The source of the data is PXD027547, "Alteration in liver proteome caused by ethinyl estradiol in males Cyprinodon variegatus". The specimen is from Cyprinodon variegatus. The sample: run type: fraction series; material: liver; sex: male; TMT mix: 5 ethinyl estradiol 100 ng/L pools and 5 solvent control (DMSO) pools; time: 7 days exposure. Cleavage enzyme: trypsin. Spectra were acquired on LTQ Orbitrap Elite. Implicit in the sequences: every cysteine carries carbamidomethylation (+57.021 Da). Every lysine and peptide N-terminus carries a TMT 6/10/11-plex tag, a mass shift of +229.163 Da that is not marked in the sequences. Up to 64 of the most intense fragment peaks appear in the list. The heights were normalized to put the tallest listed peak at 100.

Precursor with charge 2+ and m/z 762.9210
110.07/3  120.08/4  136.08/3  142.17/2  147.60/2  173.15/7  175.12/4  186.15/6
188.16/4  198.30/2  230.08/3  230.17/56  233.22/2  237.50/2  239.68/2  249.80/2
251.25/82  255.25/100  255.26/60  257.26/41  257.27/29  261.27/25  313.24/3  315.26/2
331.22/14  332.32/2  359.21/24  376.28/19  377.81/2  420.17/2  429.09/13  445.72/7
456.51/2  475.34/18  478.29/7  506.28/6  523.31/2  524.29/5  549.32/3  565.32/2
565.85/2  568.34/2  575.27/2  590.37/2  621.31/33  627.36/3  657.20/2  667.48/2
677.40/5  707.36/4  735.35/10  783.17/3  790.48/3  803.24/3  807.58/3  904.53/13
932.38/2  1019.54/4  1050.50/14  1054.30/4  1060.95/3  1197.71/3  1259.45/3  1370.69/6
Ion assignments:
  376.28 y1
  475.34 y2
  590.37 y3
  677.40 y4
  790.48 y5
  904.53 y6
  1019.54 y7
  359.21 b1
  506.28 b2
  621.31 b3
  735.35 b4
  1050.50 b7
  331.22 a1
  478.29 a2
  707.36 a4
  120.08 imm. F
  230.17 tag ion
Peptide call: EFN(+0.98)NISDVK (confident)
PTMs: deamidation on N3
Precursor mass error: +2.4 ppm
Share of listed intensity explained: 33%
Protein: inorganic diphosphatase (A0A3Q2E7E2)
Position in protein: 202-210
Taxon: Cyprinodon variegatus
Neutral mass: 1523.827 Da